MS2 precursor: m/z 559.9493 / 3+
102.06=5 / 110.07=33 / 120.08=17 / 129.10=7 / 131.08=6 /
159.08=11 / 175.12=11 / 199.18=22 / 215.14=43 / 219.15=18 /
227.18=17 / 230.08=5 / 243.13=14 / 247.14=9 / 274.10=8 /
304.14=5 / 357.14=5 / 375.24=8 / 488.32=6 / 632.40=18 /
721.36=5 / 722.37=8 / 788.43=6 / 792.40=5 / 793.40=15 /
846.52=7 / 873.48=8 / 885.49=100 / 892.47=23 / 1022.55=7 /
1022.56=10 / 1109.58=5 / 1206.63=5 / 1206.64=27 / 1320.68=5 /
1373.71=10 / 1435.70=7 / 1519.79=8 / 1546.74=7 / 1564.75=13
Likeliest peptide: IEDNPSHPNWIVTR, probability 0.99
Modified residues: none; Formula: C74H112N22O23; Calculated mass: 1676.8271 Da; Explained intensity: 55%; Backbone bonds with an ion: 11 of 13; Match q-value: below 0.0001; Precursor neutral mass: 1676.826 Da
Explained peaks: {"imm E": 102.06, "imm H": 110.07, "y1": 175.12, "a2": 215.14, "internal DN": 230.08, "b2": 243.13, "y3": 375.24, "y4": 488.32, "y6": 788.43, "y7": 885.49, "y8": 1022.55, "y9": 1109.58, "y10": 1206.64, "y11": 1320.68, "y12": 1435.70, "y13-H2O": 1546.74, "y13": 1564.75}

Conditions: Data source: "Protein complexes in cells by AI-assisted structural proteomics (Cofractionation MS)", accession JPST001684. Source species: Bacillus subtilis subsp. subtilis str. 168. Conditions of this sample: strain: 168. Proteins were digested with trypsin. Measured on Q Exactive.